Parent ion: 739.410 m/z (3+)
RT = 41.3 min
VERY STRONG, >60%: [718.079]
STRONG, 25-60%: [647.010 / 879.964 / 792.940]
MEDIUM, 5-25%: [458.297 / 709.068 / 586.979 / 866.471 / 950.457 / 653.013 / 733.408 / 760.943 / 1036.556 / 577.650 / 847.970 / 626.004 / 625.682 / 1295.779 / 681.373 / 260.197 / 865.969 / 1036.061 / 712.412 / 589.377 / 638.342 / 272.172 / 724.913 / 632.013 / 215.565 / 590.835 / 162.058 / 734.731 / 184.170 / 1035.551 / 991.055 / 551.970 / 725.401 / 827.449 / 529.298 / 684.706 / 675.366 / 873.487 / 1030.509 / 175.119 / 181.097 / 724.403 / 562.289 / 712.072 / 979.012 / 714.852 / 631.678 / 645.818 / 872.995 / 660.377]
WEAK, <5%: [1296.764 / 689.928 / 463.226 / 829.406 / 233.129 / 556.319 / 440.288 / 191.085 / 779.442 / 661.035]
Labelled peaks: a2+ at 191.085, y2+ at 260.197, y4-H2O+ at 440.288, y4+ at 458.297, b10++ at 590.835, precursor-CH4SO+++ at 718.079, b13++ at 724.403, precursor-H2O+++ at 733.408, b14++ at 792.940, y15++ at 872.995, b15++ at 879.964, b17++ at 979.012, y17-NH3++ at 991.055, b18++ at 1035.551, b18++ 13C at 1036.061, y9+ at 1036.556
Sequence: M[Oxidation]APRPTQLLRPAVHC[Propionamide]PTIK - 40%
Neutral mass: 2215.208 Da

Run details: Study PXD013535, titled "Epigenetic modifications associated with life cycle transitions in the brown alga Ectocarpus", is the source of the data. Derived from Ectocarpus siliculosus. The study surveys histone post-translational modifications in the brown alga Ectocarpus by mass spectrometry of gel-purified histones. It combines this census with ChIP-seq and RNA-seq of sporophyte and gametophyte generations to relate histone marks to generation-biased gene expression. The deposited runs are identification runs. The sample was digested using trypsin. For these measurements the instrument was Q Exactive HF-X and fragmentation was done by HCD.